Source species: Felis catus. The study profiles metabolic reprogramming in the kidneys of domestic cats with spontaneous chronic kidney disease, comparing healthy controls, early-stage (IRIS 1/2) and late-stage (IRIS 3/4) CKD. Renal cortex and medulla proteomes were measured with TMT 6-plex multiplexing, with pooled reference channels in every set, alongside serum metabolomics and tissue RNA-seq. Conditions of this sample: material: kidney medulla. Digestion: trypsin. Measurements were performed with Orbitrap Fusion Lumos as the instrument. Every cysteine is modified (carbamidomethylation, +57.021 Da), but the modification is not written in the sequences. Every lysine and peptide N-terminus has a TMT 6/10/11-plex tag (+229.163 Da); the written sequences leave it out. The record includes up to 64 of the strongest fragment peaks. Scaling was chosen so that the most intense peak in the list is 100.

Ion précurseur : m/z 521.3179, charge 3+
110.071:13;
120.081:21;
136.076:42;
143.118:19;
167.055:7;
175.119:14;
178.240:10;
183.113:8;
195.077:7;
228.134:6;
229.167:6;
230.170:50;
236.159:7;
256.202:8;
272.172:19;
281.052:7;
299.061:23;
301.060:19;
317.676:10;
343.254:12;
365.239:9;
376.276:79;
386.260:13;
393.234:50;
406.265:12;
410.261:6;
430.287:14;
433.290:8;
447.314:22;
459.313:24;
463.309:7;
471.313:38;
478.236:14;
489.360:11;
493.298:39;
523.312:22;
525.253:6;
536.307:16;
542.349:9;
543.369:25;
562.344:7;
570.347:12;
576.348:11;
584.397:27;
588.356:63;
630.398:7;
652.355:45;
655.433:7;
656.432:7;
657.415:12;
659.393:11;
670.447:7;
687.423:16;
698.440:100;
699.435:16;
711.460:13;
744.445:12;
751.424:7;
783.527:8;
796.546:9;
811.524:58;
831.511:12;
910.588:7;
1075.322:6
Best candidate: LQLNLVEM(ox)K
Estimated confidence: 99%
Also possible: none close
PTMs: oxidation on M8
Formula: C64[13C]8H126N14[15N]2O19S
Error: +0.2 ppm
Explained intensity: 47%
Bonds covered: 8 of 8
Protein: Dimethylargininase (DDAH1, A0ABI7YPM5)
Location: 112-120
Organism: Felis catus
Precursor neutral mass: 1560.932 Da
Order taken from the database: none
Assignments:
230.170,cleaved tag
317.676,y3-H2O++
343.254,b1+
376.276,y1+
459.313,y2-CH4SO+
471.313,b2+
523.312,y2+
584.397,b3+
588.356,y3-CH4SO+
652.355,y3+
670.447,a4+
687.423,y4-CH4SO+
698.440,b4+
751.424,y4+
783.527,a5+
811.524,b5+
910.588,b6+